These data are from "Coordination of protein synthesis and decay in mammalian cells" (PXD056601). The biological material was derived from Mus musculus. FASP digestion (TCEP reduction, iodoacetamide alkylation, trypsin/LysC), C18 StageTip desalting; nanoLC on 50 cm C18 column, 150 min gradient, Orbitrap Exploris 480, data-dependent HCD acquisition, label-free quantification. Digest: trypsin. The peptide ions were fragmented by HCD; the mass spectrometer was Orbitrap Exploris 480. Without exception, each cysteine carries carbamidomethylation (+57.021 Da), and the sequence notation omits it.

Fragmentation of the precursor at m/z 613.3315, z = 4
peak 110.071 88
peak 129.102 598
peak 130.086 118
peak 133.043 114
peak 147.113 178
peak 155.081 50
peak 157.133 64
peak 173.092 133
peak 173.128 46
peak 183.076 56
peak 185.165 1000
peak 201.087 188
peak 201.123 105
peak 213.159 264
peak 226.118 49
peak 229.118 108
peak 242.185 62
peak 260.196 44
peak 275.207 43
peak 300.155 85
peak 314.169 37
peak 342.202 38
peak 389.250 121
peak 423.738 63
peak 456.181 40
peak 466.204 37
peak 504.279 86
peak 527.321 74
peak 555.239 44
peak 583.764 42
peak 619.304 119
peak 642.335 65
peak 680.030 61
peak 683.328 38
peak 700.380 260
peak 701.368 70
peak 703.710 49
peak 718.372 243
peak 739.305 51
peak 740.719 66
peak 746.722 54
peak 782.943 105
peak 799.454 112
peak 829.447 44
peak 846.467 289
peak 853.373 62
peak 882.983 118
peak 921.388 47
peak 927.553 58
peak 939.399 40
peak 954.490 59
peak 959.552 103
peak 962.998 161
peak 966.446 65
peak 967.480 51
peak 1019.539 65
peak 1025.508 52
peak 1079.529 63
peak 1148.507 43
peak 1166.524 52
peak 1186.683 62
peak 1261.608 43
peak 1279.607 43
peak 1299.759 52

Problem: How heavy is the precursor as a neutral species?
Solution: (m/z − 1.00728) × 4 = 2449.297 Da.

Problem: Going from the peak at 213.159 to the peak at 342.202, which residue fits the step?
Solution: Subtraction gives 129.043, which matches the residue mass of glutamate (E) (129.043).

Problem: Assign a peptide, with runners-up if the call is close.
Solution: LVEALCAEHQINLIKVDDNKK, very high, 99%

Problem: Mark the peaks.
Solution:
- y1, 147.11
- y2, 275.21
- y3, 389.25
- y4, 504.28
- y5, 619.30
- y6, 718.37
- y7, 846.47
- y7^2+, 423.74
- y8, 959.55
- y10, 1186.68
- y11, 1299.76
- y13^2+, 782.94
- y15^2+, 882.98
- y16^2+, 963.00
- y16^3+, 642.34
- y17^2+, 1019.54
- y17^3+, 680.03
- y18^3+, 703.71
- y19^3+, 746.72
- b2, 213.16
- b3, 342.20
- y1-18, 129.10
- y1-17, 130.09
- y7-17, 829.45
- y16-17^2+, 954.49
- a2, 185.17
- internal EA-28, 173.09
- internal EA-18, 183.08
- internal EA, 201.09
- internal VE-28, 201.12
- internal VE, 229.12
- internal IK, 242.19
- internal VEA, 300.16
- internal EAL, 314.17
- internal AEHQ, 466.20
- H immonium, 110.07
- C(cam) immonium, 133.04

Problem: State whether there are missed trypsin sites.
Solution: Missed after K15 and K20; count 2.